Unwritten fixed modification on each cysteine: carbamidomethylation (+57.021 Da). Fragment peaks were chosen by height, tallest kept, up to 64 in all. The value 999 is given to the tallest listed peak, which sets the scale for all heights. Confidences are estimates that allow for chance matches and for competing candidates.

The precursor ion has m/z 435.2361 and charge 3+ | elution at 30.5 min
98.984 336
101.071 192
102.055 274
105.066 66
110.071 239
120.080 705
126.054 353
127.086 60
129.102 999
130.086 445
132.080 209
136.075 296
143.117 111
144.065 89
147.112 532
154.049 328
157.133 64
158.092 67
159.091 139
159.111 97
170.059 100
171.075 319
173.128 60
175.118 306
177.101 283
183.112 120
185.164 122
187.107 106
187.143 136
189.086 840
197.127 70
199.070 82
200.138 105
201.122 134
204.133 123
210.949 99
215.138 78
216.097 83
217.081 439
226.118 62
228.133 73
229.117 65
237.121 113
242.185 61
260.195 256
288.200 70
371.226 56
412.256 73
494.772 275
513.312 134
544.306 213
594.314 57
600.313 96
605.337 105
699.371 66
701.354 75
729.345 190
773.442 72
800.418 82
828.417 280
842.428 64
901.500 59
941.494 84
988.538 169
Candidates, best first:
1. SEVSQLRDELK, 0.90
Elemental formula: C54H94N16O21
Theoretical neutral mass: 1302.6779 Da
Bond coverage: 7 of 10
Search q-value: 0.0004
Protein: Uncharacterized protein (PTTT1_LOCUS260, A0A8J9WZ15)
Position in protein: 325-335
Protein's organism: Phaeodactylum tricornutum
Peak annotations:
98.984 336 none
101.071 192 Q immonium
102.055 274 E immonium
105.066 66 none
110.071 239 none
120.080 705 none
126.054 353 none
127.086 60 none
129.102 999 y1-H2O+
130.086 445 y1-NH3+
132.080 209 none
136.075 296 none
143.117 111 none
144.065 89 none
147.112 532 y1+
154.049 328 none
157.133 64 none
158.092 67 none
159.091 139 none
159.111 97 none
170.059 100 none
171.075 319 none
173.128 60 none
175.118 306 none
177.101 283 none
183.112 120 none
185.164 122 none
187.107 106 none
187.143 136 none
189.086 840 a2+
197.127 70 none
199.070 82 b2-H2O+
200.138 105 none
201.122 134 none
204.133 123 none
210.949 99 none
215.138 78 none
216.097 83 none
217.081 439 b2+
226.118 62 none
228.133 73 none
229.117 65 none
237.121 113 none
242.185 61 y2-H2O+
260.195 256 y2+
288.200 70 none
371.226 56 y3-H2O+
412.256 73 none
494.772 275 y8++
513.312 134 none
544.306 213 y9++
594.314 57 none
600.313 96 y10-NH3++
605.337 105 none
699.371 66 none
701.354 75 none
729.345 190 none
773.442 72 y6+
800.418 82 b7+
828.417 280 none
842.428 64 none
901.500 59 y7+
941.494 84 none
988.538 169 y8+

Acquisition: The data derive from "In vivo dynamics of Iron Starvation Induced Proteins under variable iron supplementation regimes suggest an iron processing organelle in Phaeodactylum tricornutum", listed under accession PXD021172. Sample: Phaeodactylum tricornutum. Protease used: trypsin. Data were collected on Q Exactive Plus.